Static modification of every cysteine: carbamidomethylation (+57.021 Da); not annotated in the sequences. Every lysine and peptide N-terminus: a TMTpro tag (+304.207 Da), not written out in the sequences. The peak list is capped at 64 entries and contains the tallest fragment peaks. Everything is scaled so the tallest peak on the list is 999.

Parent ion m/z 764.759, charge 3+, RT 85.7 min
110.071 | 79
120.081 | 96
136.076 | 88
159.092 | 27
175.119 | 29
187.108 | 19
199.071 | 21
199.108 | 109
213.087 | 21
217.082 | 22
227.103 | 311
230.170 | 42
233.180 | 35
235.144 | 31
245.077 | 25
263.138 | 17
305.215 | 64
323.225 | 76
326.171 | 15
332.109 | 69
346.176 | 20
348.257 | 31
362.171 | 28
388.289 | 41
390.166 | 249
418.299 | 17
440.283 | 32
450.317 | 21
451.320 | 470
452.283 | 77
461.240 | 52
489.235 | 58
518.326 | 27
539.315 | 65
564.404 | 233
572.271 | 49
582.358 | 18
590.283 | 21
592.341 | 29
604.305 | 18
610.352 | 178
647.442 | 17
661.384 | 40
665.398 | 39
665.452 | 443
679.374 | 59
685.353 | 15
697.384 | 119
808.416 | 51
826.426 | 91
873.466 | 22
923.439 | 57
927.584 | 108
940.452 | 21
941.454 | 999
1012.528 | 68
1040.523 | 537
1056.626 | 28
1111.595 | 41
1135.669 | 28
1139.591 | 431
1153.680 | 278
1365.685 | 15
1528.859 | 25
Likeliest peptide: FSASEDVVPEYVTLK
How sure: 99%
PTMs: only the fixed ones
Calculated monoisotopic mass: 2291.2546 Da
Backbone bonds with an ion: 13 of 14
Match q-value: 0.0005
Measured neutral mass: 2291.255 Da
Annotated peaks: 120.08 immonium F | 136.08 immonium Y | 199.07 int SE-18 | 199.11 int PE-28 | 217.08 int SE | 227.10 int PE | 235.14 int YV-28 | 245.08 int ED | 263.14 int YV | 305.22 tag ion | 326.17 int VPE | 332.11 int SED | 390.17 int PEY | 451.32 y1 | 452.28 b1 | 489.24 int VPEY | 539.32 b2 | 564.40 y2 | 582.36 a3 | 590.28 int PEYVT | 592.34 b3-18 | 610.35 b3 | 647.44 y3-18 | 665.45 y3 | 679.37 b4-18 | 697.38 b4 | 808.42 b5-18 | 826.43 b5 | 923.44 b6-18 | 927.58 y5 | 941.45 b6 | 1012.53 a7 | 1040.52 b7 | 1056.63 y6 | 1111.60 a8 | 1135.67 y7-18 | 1139.59 b8 | 1153.68 y7 | 1365.69 b10

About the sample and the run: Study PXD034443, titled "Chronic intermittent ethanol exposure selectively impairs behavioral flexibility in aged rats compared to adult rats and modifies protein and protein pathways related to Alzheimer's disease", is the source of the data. The sample is from Rattus norvegicus. The sample: material: hippocampus; time: aged (70 weeks old at start); tmt mix: ethanol gavage and water gavage rats; fraction: 1. Digest: trypsin. These spectra were measured on Q Exactive HF.